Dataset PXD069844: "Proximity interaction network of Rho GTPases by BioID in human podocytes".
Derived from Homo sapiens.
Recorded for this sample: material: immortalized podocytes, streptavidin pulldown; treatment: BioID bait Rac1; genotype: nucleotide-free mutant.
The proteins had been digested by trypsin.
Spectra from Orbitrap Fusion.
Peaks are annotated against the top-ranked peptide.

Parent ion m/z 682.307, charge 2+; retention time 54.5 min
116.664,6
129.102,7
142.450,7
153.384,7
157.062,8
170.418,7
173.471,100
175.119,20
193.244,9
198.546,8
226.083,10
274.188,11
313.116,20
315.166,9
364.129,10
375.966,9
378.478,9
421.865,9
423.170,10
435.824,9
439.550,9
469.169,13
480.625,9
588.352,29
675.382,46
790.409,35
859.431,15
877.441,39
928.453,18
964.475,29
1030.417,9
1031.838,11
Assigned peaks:
mz,ion
175.12,y1+
274.19,y2+
588.35,y6+
675.38,y7+
790.41,y8+
877.44,y9+
964.48,y10+
226.08,b2+
313.12,b3+
859.43,y9-H2O+
469.17,b5-H2O+
315.17,internal GGSI
Best match: [-17.0265]-QNSSSSDSGGSIVR [0.99]
Calculated monoisotopic mass: 1362.6012 Da | Matched intensity: 50% | Protein match: Epidermal growth factor receptor kinase substrate 8 (EPS8, Q12929) | Protein positions: 657-670